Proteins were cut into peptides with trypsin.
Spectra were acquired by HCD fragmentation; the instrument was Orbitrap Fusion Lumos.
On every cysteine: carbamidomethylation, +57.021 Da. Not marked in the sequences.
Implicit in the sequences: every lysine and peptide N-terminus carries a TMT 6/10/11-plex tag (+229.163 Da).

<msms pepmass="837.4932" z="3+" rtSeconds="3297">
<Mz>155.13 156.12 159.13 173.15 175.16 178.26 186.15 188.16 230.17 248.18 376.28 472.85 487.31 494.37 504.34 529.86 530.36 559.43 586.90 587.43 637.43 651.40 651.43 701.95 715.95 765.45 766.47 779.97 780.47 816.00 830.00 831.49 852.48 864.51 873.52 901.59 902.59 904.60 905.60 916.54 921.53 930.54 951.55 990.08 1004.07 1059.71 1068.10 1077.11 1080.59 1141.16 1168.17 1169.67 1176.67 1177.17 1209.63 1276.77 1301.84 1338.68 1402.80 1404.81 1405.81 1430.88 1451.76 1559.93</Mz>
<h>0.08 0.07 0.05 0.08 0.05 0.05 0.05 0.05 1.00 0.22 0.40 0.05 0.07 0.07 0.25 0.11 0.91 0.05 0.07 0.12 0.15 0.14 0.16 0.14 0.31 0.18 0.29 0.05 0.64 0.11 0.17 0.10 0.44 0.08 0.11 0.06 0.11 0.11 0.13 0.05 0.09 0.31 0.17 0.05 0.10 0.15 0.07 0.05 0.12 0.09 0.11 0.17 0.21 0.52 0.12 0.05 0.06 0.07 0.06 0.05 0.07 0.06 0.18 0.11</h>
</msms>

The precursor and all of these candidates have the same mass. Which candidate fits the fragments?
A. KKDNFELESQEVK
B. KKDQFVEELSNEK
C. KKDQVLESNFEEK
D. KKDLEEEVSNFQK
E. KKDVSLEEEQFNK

KKDLEEEVSNFQK, labeled D.

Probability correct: 99%
Peak identities: {"230.17": "tag ion", "530.36": "b3²⁺", "780.47": "b7²⁺", "852.48": "y5", "376.28": "y1", "715.95": "b6²⁺", "930.54": "b10²⁺", "504.34": "y2", "1451.76": "y10", "765.45": "y4", "951.55": "y6", "830.00": "b8²⁺", "651.43": "b5²⁺", "1059.71": "b3", "651.40": "y3", "1080.59": "y7", "1209.63": "y8", "587.43": "b1", "873.52": "b9²⁺", "1559.93": "b7", "1004.07": "b11²⁺", "831.49": "parent-H2O³⁺", "921.53": "b10-H2O²⁺", "864.51": "b9-H2O²⁺", "1068.10": "b12²⁺", "586.90": "b4²⁺", "1338.68": "y9", "487.31": "y2-NH3", "1430.88": "b6", "1301.84": "b5", "472.85": "b2²⁺", "559.43": "a1"}